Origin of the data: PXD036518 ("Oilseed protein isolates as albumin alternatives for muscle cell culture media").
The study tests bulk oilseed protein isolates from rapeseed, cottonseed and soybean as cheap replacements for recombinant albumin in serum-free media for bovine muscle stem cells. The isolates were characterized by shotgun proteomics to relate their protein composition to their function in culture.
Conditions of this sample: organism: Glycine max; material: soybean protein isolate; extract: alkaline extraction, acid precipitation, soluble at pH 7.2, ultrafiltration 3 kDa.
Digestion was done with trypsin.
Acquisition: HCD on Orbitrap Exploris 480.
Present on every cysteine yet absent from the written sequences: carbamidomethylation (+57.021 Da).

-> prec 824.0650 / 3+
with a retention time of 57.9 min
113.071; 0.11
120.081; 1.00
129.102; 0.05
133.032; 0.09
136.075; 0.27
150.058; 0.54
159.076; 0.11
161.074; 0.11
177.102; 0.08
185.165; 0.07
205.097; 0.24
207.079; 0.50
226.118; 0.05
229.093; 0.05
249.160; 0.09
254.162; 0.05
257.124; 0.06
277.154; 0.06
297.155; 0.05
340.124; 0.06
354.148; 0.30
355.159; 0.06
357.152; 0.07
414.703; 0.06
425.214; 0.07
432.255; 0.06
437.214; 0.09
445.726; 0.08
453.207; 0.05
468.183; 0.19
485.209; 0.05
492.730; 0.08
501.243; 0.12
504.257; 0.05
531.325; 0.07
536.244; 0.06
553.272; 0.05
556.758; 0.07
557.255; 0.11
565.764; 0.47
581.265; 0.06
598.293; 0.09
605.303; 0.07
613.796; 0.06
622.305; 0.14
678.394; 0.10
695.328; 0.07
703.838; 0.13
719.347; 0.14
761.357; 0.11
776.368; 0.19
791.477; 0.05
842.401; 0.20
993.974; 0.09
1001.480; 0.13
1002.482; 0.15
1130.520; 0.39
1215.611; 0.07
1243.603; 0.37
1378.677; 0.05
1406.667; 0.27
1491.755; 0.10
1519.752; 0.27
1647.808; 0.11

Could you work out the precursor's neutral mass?
2469.173 Da, found by subtracting 1.00728 from the m/z and multiplying the difference by 3.

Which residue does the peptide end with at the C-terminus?
M = methionine.

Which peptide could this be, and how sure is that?
  RPSYTNGPQEIYIQQGNGIFGM (near certain, 99%)

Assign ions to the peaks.
immonium F at 120.08 | y1 at 150.06 | y2 at 207.08 | b10^2 at 565.76 | b10 at 1130.52 | b11 at 1243.60 | y3 at 354.15 | b12 at 1406.67 | b13 at 1519.75 | immonium Y at 136.08 | int. FG at 205.10 | b7 at 776.37 | b18^2 at 1002.48 | b6 at 719.35 | b11^2 at 622.31 | b9 at 1001.48 | b12^2 at 703.84 | b9^2 at 501.24 | b10-17^2 at 557.26 | b14 at 1647.81 | a13 at 1491.76 | b8^2 at 437.21 | b18-17^2 at 993.97 | int. IY-28 at 249.16 | b9-17^2 at 492.73 | int. FG-28 at 177.10 | b10-18^2 at 556.76 | a11 at 1215.61 | int. QGNG at 357.15 | b5 at 605.30 | int. QQ at 257.12 | int. IY at 277.15 | int. PQE at 355.16 | b11-17^2 at 613.80 | b4 at 504.26 | b2 at 254.16 | int. PQ at 226.12 | a12 at 1378.68 | int. GNG at 229.09

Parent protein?
Glycinin G2 (GY2, P04405, Glycine max), residues 78 to 99.

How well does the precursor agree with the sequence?
Using the theoretical m/z of 824.0655, one obtains an error of -0.6 ppm.

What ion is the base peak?
Assignment for m/z 120.081: immonium F, i.e. the immonium ion of phenylalanine.

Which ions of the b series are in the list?
b2, b4, b5, b6, b7, b8, b9, b10, b11, b12, b13, b14 and b18.